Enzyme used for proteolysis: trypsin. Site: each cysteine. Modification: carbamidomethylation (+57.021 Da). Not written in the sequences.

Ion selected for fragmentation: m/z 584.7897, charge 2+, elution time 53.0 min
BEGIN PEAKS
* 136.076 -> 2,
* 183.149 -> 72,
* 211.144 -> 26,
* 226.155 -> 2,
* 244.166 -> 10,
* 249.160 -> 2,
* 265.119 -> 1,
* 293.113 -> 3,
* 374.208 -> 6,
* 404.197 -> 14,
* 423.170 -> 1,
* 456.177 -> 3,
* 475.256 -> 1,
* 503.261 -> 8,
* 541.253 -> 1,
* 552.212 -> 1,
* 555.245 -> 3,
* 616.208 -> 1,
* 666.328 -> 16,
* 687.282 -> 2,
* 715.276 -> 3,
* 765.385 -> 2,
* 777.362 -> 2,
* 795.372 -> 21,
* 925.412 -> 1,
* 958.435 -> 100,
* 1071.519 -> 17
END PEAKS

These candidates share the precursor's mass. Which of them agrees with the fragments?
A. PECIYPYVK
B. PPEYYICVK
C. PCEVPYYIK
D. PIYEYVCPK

PIYEYVCPK, choice D. Matched b and y ions: 1 for A, 1 for B, 1 for C and 11 for D.

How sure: high
Assignments: 136.08 = imm(Y) | 183.15 = a2+ | 211.14 = b2+ | 226.16 = y2-H2O+ | 244.17 = y2+ | 265.12 = int YE-CO | 293.11 = int YE | 374.21 = b3+ | 404.20 = y3+ | 423.17 = int YVC | 456.18 = int YEY | 503.26 = y4+ | 552.21 = int EYVC | 555.25 = int YEYV | 666.33 = y5+ | 765.39 = b6+ | 777.36 = y6-H2O+ | 795.37 = y6+ | 925.41 = b7+ | 958.44 = y7+ | 1071.52 = y8+